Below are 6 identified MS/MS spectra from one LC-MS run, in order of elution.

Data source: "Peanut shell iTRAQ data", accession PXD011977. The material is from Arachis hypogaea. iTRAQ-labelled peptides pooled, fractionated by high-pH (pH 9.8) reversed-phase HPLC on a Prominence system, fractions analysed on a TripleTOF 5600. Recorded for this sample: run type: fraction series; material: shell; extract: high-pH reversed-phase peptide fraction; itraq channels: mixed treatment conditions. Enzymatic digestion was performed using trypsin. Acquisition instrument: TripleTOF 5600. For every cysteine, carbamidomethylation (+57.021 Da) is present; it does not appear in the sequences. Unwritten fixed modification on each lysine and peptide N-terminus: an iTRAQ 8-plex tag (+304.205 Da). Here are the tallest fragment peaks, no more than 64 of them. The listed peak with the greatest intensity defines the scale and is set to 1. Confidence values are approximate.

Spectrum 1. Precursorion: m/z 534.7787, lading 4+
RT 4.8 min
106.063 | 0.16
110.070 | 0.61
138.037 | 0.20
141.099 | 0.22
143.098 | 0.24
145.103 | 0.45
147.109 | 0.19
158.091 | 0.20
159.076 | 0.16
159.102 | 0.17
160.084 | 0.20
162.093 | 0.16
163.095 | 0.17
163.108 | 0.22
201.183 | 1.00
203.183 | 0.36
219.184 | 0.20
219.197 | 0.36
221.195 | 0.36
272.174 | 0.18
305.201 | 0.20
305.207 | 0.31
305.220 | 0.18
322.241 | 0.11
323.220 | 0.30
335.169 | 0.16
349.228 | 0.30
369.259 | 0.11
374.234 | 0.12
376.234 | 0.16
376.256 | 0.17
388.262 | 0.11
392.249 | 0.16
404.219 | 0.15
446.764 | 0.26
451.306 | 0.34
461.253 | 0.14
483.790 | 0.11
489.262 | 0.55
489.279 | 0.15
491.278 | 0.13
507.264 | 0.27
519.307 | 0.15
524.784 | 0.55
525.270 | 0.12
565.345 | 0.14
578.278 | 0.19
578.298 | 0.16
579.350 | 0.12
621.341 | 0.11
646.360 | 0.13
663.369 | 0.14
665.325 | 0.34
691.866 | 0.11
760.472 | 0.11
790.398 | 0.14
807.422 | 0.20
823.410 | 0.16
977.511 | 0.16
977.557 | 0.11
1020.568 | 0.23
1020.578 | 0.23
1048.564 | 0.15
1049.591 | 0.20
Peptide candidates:
* RSDSGLGAPPASASASASSR | fairly high
Marked peaks: 578.298 [y6], 665.325 [y7], 663.369 [b3], 807.422 [b5], 404.219 [b5(2+)], 977.511 [b7], 489.262 [b7(2+)], 1048.564 [b8], 524.784 [b8(2+)], 158.091 [y1-17], 790.398 [b5-17], 691.866 [b12-18(2+)], 1020.568 [a8]

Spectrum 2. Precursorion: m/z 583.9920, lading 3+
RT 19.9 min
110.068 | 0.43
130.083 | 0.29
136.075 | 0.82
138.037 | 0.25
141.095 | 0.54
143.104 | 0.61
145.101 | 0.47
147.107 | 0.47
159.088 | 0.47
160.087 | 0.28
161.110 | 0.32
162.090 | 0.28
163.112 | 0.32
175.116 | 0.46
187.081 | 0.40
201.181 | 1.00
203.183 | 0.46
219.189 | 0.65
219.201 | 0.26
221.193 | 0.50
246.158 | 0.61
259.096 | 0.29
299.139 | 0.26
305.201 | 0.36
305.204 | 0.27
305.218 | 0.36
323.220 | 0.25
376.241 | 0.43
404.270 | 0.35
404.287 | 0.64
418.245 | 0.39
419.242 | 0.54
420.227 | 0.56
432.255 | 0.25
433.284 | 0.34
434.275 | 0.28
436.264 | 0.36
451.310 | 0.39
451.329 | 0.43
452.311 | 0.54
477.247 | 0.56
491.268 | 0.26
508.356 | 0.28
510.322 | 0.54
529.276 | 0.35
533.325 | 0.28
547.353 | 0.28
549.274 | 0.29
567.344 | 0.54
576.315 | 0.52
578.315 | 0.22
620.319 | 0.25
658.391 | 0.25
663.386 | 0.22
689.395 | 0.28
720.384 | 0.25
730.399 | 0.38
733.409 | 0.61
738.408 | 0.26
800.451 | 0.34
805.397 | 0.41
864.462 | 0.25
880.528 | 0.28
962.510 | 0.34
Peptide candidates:
* QSVDEVVLVGGSTR | fairly high
Marked peaks: 175.116 [y1], 420.227 [y4], 477.247 [y5], 576.315 [y6], 689.395 [y7], 962.510 [b6], 578.315 [p-17(3+)]

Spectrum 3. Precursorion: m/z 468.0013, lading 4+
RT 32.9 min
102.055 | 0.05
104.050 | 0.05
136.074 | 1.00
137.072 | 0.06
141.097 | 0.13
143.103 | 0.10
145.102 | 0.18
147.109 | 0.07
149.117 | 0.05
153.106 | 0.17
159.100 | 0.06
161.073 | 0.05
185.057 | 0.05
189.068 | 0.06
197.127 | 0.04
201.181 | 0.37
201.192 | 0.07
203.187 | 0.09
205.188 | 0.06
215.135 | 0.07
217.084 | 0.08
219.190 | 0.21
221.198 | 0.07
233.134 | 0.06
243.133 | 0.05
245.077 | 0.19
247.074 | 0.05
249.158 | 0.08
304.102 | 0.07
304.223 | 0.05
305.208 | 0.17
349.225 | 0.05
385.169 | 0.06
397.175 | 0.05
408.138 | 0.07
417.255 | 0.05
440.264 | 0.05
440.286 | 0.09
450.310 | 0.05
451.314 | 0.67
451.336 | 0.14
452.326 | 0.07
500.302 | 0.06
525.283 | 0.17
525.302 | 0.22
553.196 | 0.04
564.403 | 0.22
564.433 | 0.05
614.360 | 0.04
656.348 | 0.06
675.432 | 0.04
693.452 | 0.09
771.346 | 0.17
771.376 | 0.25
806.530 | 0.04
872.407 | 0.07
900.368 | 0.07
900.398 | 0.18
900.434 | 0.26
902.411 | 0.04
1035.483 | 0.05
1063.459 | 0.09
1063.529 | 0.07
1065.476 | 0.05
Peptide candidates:
* YGMDEYLEIK | high
Marked peaks: 451.314 [y1], 564.403 [y2], 693.452 [y3], 806.530 [y4], 525.302 [b2], 656.348 [b3], 771.376 [b4], 900.398 [b5], 1063.459 [b6], 675.432 [y3-18], 440.286 [a1], 1035.483 [a6], 408.138 [internal DEY], 102.055 [immonium E], 104.050 [immonium M], 136.074 [immonium Y]

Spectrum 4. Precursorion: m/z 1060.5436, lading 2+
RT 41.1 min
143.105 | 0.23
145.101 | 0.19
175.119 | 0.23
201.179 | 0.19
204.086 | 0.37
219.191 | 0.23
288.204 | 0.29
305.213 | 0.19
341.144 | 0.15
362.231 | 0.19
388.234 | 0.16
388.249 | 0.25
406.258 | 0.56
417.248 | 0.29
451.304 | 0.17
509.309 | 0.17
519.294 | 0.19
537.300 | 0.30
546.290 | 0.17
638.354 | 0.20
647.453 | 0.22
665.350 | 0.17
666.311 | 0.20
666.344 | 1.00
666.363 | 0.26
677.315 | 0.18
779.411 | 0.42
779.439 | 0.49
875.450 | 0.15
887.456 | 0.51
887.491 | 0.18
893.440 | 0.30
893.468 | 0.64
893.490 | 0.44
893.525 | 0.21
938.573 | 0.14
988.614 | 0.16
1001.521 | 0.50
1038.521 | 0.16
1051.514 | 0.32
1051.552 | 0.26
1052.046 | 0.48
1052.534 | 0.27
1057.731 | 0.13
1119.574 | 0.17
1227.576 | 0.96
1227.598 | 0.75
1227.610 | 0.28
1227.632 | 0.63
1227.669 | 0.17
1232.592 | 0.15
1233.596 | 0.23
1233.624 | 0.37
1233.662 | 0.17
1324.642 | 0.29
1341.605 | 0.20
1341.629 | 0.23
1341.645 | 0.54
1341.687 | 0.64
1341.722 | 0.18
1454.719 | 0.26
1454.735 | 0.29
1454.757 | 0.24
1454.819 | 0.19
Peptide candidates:
* TMEINPENPIMEELR | high
Marked peaks: 175.119 [y1], 288.204 [y2], 417.248 [y3], 546.290 [y4], 887.456 [y7], 1001.521 [y8], 1227.598 [y10], 1341.645 [y11], 1454.735 [y12], 406.258 [b1], 537.300 [b2], 666.344 [b3], 779.439 [b4], 893.468 [b5], 1119.574 [b7], 1233.596 [b8], 1324.642 [y11-17], 519.294 [b2-18], 875.450 [b5-18], 509.309 [a2], 638.354 [a3], 1051.514 [p-18(2+)], 341.144 [internal NPE], 305.213 [whole tag]

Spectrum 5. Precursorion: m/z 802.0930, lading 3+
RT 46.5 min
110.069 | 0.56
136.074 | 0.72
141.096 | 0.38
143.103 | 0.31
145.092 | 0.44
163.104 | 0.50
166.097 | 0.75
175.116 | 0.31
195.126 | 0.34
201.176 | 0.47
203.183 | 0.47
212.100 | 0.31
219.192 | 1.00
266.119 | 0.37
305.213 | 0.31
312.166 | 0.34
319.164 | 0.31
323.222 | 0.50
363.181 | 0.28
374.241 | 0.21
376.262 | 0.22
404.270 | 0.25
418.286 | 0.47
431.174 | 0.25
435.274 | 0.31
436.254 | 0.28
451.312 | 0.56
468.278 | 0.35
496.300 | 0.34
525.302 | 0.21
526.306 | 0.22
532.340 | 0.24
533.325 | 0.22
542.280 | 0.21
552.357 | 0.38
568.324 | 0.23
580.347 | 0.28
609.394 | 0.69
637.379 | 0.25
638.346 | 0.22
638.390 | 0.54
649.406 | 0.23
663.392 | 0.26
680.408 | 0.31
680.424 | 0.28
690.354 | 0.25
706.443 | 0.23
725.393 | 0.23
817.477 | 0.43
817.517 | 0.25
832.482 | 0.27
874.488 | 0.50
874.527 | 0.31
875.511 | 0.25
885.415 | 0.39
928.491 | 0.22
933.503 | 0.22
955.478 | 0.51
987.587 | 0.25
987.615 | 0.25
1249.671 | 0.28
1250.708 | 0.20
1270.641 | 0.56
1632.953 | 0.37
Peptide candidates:
* YGLSDDTVDFIGHAIALHR | high
Marked peaks: 175.116 [y1], 496.300 [y4], 609.394 [y5], 680.424 [y6], 817.477 [y7], 874.488 [y8], 987.587 [y9], 1249.671 [y11], 725.393 [y13(2+)], 468.278 [b1], 525.302 [b2], 638.390 [b3], 955.478 [b6], 663.392 [y6-17], 435.274 [internal IALH], 110.069 [immonium H], 136.074 [immonium Y], 305.213 [whole tag]

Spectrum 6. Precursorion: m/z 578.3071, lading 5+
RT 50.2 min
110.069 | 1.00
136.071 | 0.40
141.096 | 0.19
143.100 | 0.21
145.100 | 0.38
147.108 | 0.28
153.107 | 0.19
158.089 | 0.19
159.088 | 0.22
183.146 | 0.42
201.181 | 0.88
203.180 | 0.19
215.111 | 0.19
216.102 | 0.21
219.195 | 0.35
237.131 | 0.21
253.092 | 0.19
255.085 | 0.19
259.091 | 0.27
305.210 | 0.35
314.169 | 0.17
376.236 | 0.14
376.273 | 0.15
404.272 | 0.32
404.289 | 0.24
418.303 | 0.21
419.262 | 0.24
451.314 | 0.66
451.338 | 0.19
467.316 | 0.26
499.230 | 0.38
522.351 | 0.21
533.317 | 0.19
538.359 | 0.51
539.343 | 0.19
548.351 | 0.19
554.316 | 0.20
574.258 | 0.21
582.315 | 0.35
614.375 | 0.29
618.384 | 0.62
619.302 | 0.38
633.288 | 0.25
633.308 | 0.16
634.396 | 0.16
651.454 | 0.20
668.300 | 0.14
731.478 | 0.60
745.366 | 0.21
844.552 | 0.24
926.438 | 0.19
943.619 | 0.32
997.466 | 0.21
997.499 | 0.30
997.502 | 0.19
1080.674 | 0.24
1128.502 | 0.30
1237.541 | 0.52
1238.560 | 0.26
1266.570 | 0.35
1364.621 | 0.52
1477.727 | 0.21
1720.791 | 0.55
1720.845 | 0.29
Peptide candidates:
* NYYHDMHVIQDMLVPLYK | high
Marked peaks: 451.314 [y1], 614.375 [y2], 419.262 [b1], 582.315 [b2], 745.366 [b3], 997.466 [b5], 499.230 [b5(2+)], 1128.502 [b6], 633.288 [b7(2+)], 1364.621 [b8], 1477.727 [b9], 1720.791 [b11], 926.438 [b12(2+)], 554.316 [a2], 110.069 [immonium H], 305.210 [whole tag]